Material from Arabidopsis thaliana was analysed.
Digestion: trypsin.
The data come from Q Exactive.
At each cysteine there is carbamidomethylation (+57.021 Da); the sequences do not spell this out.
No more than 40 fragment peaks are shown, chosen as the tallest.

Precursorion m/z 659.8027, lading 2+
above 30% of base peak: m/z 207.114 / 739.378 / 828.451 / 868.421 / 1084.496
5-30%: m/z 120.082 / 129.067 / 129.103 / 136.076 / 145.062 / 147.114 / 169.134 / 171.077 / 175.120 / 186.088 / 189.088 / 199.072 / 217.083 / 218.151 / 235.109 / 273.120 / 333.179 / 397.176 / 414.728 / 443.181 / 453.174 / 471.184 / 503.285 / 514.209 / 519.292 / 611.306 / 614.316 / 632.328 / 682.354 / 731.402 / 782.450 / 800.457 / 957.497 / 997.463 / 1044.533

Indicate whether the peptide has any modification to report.
Nope.

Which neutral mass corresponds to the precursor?
The value is 1317.591 Da, the product of (m/z − 1.00728) and 2.

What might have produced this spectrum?
SFSEEGYGSVTR (0.99)

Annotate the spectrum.
120.082 → Imm-F
136.076 → Imm-Y
175.120 → y1
207.114 → a2
235.109 → b2
519.292 → y5
682.354 → y6
739.378 → y7
868.421 → y8
997.463 → y9
1084.496 → y10

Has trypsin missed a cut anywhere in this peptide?
Missed sites: 0.